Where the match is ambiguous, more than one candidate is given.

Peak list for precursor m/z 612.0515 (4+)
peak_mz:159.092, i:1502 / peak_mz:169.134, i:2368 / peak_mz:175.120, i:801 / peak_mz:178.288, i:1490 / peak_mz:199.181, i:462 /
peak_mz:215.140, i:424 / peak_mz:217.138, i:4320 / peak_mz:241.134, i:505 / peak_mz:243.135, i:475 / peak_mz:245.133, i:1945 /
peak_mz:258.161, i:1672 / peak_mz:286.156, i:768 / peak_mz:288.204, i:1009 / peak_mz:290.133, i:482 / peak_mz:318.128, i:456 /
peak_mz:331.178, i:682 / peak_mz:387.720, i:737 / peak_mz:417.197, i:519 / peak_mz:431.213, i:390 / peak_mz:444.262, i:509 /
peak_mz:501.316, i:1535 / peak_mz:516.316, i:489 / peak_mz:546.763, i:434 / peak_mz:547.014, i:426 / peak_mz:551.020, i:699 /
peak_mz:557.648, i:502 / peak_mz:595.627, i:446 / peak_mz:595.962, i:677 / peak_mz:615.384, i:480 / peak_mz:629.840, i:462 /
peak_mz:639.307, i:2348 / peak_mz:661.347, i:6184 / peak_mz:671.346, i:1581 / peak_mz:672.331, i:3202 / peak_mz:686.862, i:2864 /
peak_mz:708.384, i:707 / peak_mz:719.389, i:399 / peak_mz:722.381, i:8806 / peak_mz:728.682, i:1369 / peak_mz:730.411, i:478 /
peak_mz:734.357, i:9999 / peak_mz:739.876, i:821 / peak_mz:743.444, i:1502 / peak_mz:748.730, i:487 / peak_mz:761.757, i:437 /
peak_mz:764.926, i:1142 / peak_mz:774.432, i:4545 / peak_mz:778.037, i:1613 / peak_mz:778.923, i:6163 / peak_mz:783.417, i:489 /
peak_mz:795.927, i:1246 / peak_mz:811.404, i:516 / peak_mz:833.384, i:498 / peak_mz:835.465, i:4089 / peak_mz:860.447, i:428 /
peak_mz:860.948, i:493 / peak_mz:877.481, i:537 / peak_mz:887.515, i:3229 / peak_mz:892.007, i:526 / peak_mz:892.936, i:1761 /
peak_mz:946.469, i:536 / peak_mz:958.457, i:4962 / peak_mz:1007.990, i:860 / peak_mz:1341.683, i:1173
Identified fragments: 734.357 y17^3+ | 958.457 y15^2+ | 217.138 a2 | 672.331 y16^3+ | 639.307 y15^3+ | 245.133 b2 | 892.936 y14^2+ | 778.037 y18^3+ | 671.346 y11^2+ | 159.092 imm. W | 1341.683 y11 | 288.204 y2 | 1007.990 y16^2+ | 739.876 y12^2+ | 175.120 y1 | 551.020 y17^4+ | 595.962 y14^3+ isotope | 877.481 y7 | 417.197 internal MWV | 811.404 y13^2+ | 730.411 y6 | 595.627 y14^3+ | 860.447 y7-NH3 | 431.213 b3
Top hit: IMWVMYE[Methyl]HPETHFEELALR
Reliability: fairly high
PTMs: methylation on E7
Theoretical neutral mass: 2444.1657 Da
Mass error: +4.6 ppm
Source protein: Bifunctional aldehyde-alcohol dehydrogenase AdhE (adhE, P0A9Q8)
Position in protein: 554-572
Protein's organism: Escherichia coli
Stretches of unproven order: P9-H12, E14-A17

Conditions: The sample under study is from Escherichia coli. Sample conditions: fraction: peptide SEC fraction 8. Proteolytic enzyme: trypsin. For these measurements the instrument was Orbitrap Fusion Lumos and fragmentation was done by HCD.